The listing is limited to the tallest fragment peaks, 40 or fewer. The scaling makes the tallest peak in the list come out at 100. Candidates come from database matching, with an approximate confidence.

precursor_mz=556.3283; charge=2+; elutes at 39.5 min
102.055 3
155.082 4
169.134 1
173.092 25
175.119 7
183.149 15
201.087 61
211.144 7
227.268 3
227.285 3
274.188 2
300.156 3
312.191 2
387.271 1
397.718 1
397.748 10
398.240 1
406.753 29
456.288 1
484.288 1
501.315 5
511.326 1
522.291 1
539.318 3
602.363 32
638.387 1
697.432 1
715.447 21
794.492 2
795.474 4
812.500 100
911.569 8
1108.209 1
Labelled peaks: 102.055: immonium E | 173.092: a2 | 175.119: y1 | 183.149: PL-28 internal | 201.087: b2 | 211.144: PL internal | 274.188: y2 | 300.156: b3 | 312.191: PLT internal | 387.271: y3 | 397.748: y7-18^2+ | 398.240: y7-17^2+ | 406.753: y7^2+ | 456.288: y8^2+ | 484.288: y4-17 | 501.315: y4 | 539.318: PLTNL internal | 602.363: y5 | 638.387: PLTNLV internal | 697.432: y6-18 | 715.447: y6 | 794.492: y7-18 | 795.474: y7-17 | 812.500: y7 | 911.569: y8
Likeliest peptide: AEVPLTNLVR - high
Modifications: none; Chemical formula: C49H86N14O15; Calculated mass: 1110.6397 Da; Precursor error: +2.1 ppm; Explained intensity: 96%; Cleavage: one end was not made by the enzyme; Stretches of unproven order: A1-E2

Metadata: Enzyme: trypsin. Fragmentation by HCD.